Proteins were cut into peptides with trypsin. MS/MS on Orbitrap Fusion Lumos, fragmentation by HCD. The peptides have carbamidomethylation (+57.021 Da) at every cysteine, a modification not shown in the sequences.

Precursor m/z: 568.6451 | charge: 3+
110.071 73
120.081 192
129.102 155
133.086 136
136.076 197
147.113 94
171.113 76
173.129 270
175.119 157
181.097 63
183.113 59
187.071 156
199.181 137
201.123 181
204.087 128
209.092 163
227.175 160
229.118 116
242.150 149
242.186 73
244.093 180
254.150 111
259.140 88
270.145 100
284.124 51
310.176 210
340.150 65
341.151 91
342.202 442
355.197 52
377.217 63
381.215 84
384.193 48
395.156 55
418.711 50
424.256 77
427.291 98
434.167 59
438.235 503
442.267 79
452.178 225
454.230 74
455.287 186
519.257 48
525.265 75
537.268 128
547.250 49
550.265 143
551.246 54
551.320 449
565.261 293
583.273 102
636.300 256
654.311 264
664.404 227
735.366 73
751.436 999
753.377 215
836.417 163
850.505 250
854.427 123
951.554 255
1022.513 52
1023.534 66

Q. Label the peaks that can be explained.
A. 147.113 = y1; 310.176 = y2; 381.215 = y3; 438.235 = y4; 551.320 = y5; 664.404 = y6; 751.436 = y7; 850.505 = y8; 951.554 = y9; 284.124 = b3; 583.273 = b6; 654.311 = b7; 753.377 = b8; 854.427 = b9; 129.102 = y1-H2O; 209.092 = b2-H2O; 395.156 = b4-H2O; 452.178 = b5-H2O; 565.261 = b6-H2O; 636.300 = b7-H2O; 735.366 = b8-H2O; 836.417 = b9-H2O; 1022.513 = b11-H2O; 171.113 = int GL; 173.129 = int VT-CO; 183.113 = int VT-H2O; 187.071 = int GE; 199.181 = int LI-CO; 201.123 = int VT; 227.175 = int LI; 242.150 = int GLA; 244.093 = int GEG; 454.230 = int PGEGL; 525.265 = int PGEGLA; 136.076 = imm(Y)

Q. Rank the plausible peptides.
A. EPGEGLAVTVSLIGAYK
Probability correct: 99%

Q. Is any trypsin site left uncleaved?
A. None were missed.

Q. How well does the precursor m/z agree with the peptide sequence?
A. Calculated m/z 568.6453 implies an error of -0.4 ppm.

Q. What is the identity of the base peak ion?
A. The peak at m/z 751.436 is assigned to y7, which represents the last 7 residues (SLIGAYK), charge 1+.

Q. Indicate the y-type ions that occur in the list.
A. y1, y2, y3, y4, y5, y6, y7, y8 and y9.